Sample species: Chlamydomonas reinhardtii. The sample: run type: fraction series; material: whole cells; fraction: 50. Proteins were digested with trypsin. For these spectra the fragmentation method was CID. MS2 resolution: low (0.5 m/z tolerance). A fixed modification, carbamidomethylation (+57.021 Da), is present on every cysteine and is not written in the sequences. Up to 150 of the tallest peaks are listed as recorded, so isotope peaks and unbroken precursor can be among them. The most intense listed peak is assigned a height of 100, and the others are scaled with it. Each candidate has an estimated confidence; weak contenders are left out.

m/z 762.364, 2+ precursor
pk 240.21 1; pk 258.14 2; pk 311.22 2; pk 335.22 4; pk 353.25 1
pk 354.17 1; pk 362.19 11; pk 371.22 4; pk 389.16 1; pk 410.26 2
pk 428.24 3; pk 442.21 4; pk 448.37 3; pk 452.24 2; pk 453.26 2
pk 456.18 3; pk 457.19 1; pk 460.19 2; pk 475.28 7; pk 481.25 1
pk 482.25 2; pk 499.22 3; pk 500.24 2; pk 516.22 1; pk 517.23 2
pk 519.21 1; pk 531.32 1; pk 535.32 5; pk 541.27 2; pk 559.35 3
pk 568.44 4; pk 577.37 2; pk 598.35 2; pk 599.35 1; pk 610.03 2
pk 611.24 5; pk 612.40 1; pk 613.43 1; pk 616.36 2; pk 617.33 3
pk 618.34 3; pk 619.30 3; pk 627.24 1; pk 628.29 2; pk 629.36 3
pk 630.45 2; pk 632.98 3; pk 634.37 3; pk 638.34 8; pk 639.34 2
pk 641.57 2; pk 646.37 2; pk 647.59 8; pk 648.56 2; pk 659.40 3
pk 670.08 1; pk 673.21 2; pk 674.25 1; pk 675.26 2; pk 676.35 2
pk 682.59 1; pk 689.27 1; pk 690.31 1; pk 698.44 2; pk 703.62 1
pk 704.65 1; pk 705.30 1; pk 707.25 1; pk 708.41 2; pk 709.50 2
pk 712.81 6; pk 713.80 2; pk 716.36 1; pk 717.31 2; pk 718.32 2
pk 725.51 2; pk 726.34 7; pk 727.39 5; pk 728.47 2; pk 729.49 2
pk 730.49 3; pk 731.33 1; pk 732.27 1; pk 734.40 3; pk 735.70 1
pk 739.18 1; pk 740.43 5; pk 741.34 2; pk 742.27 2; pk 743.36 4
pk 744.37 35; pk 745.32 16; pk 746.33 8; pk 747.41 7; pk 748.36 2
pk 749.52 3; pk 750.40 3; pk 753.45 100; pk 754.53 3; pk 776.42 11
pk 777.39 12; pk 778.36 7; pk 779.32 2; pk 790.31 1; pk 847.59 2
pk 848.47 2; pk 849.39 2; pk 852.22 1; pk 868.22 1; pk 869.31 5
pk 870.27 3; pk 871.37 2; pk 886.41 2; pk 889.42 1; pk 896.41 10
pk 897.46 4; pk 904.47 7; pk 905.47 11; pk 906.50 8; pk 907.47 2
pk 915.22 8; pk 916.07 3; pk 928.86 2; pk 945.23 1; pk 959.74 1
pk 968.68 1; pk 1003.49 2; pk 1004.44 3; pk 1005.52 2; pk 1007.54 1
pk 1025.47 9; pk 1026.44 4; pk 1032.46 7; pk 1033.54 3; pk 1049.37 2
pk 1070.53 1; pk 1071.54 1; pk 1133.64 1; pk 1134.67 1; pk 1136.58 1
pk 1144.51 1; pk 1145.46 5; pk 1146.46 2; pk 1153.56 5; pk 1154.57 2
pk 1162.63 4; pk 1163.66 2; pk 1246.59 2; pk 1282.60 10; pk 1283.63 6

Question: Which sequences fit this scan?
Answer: QIEQEEEYITNK
Confidence: very high, 99%

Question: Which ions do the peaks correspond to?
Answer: 362.19 is y3+, 475.28 is y4+, 638.34 is y5+, 896.41 is y7+, 1025.47 is y8+, 1153.56 is y9+, 1282.60 is y10+, 371.22 is b3+, 499.22 is b4+, 1162.63 is b9+, 482.25 is b4-NH3+, 611.24 is b5-NH3+, 869.31 is b7-NH3+, 1032.46 is b8-NH3+, 1145.46 is b9-NH3+, 1246.59 is b10-NH3+, 753.45 is precursor-H2O++, 612.40 is b5-NH3+ isotope, 639.34 is y5+ isotope, 870.27 is b7-NH3+ isotope, 897.46 is y7+ isotope, 1026.44 is y8+ isotope, 1033.54 is b8-NH3+ isotope, 1146.46 is b9-NH3+ isotope, 1154.57 is y9+ isotope, 1163.66 is b9+ isotope, 1283.63 is y10+ isotope

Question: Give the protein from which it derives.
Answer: Uncharacterized protein (CHLRE_06g282900v5, A8J246), residues 50 to 61.

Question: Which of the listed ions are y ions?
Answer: y3, y4, y5, y7, y8, y9 and y10.

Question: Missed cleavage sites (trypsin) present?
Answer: Missed cleavages: none.